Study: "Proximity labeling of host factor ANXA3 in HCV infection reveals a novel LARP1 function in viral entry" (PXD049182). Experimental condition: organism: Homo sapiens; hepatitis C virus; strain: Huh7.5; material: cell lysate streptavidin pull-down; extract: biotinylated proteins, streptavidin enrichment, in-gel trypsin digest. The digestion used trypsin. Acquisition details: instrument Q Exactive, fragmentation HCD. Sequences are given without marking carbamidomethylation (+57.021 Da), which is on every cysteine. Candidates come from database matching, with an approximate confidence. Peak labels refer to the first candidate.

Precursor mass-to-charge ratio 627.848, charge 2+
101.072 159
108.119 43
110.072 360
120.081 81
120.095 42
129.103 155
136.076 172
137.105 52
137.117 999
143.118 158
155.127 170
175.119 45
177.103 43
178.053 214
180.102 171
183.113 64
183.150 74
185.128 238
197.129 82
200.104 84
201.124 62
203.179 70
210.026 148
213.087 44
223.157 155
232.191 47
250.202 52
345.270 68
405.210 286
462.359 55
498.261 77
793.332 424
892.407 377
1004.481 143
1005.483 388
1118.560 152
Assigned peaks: [(185.128, "y1"), (405.210, "y3"), (793.332, "y7"), (892.407, "y8"), (1005.483, "y9"), (1118.560, "y10"), (250.202, "b2"), (462.359, "b4"), (232.191, "b2-H2O"), (345.270, "b3-H2O"), (498.261, "b9-H2O(2+)"), (136.076, "imm(Y)")]
Top candidate: K(+8.01)LLVGSEDYGR(+10.01), 0.99
PTMs: a heavy SILAC label on K1 and a heavy SILAC label on R11
Chemical formula: C42[13C]12H89N9[15N]6O18
Calculated mass: 1253.6735 Da
Cleavages seen: 6 of 10
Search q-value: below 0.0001
Precursor neutral mass: 1253.681 Da
Order not fixed by the main ion series: G5-D8, Y9-G10